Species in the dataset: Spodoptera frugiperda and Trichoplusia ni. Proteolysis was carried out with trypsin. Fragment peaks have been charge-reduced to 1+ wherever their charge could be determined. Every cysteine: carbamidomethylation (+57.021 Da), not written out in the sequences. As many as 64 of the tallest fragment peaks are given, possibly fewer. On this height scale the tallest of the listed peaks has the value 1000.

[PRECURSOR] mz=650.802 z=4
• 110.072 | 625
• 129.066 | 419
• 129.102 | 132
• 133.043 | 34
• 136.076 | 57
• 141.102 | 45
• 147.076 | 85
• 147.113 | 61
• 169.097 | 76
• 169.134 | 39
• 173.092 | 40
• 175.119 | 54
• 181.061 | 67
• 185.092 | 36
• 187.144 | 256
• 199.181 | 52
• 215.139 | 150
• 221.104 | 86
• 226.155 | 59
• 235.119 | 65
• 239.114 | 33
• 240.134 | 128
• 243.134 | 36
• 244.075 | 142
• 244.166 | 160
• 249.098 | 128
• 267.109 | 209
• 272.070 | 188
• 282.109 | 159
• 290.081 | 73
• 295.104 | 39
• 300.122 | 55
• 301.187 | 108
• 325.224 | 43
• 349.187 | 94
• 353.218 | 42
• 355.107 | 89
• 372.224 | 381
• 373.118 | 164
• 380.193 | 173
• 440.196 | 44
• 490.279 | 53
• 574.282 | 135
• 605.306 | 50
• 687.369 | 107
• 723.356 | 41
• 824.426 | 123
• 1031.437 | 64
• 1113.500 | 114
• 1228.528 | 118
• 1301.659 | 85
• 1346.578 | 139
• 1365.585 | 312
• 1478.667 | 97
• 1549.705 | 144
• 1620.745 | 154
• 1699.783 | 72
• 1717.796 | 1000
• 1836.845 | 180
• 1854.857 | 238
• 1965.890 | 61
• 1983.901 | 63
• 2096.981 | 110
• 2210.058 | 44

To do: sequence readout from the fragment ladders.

A neutral mass of 2599.179 Da follows from the precursor at m/z 650.802 with charge 4+.

y series | from C-terminus | start H2O + H+ (19.018):
y1 147.113: +128.095 = K
y2 244.166: +97.053 = P
y3 301.187: +57.021 = G
y4 372.224: +71.037 = A
y6 574.282: +202.058 = perhaps A + M, or D + S (order unknown)
y7 687.369: +113.087 = L/I
y8 824.426: +137.057 = H
y10 1113.500: +289.074 = perhaps C(+57.02) + E (order unknown)
y11 1228.528: +115.028 = D
y12 1365.585: +137.057 = H
y13 1478.667: +113.082 = L/I
y14 1549.705: +71.038 = A
y15 1620.745: +71.040 = A
y16 1717.796: +97.051 = P
y17 1854.857: +137.061 = H
y18 1983.901: +129.044 = E
y19 2096.981: +113.080 = L/I
y20 2210.058: +113.077 = L/I
How far from the last y ion to MH+? 390.13 = a gap that this step does not resolve

Reading, N- to C-terminus: [390.13 Da]LLEHPAALHD[289.074 Da]HL[202.058 Da]AGPK (unresolved stretches are given as masses). Leu and Ile weigh the same, so both are written L.

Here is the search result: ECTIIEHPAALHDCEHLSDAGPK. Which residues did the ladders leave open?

EC[+57.0215]T weighs 390.121, for the gap of 390.13.
C[+57.0215]E weighs 289.073, for the gap of 289.074.
SD weighs 202.059, for the gap of 202.058.
Its calculated mass is 2599.180 Da, and the precursor gives 2599.179.

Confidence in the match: 0.99
Peak identities: immonium H 110.07; AG internal 129.07; y1-H2O 129.10; immonium C(cam) 133.04; PA-CO internal 141.10; y1 147.11; PA internal 169.10; TI-CO internal 187.14; TI internal 215.14; y2-H2O 226.16; HP internal 235.12; EH-CO internal 239.11; PAA internal 240.13; IE internal 243.13; y2 244.17; EH-H2O internal 249.10; EH internal 267.11; b2-H2O 272.07; b2 290.08; y3 301.19; PAAL internal 353.22; y4 372.22; b3-H2O 373.12; IEH internal 380.19; PAALH internal 490.28; y6 574.28; PAALHD internal 605.31; y7 687.37; y8 824.43; y10 1113.50; y11 1228.53; y12 1365.59; y13 1478.67; y14 1549.71; y15 1620.75; y16-H2O 1699.78; y16 1717.80; y17-H2O 1836.85; y17 1854.86; y18-H2O 1965.89; y18 1983.90; y19 2096.98; y20 2210.06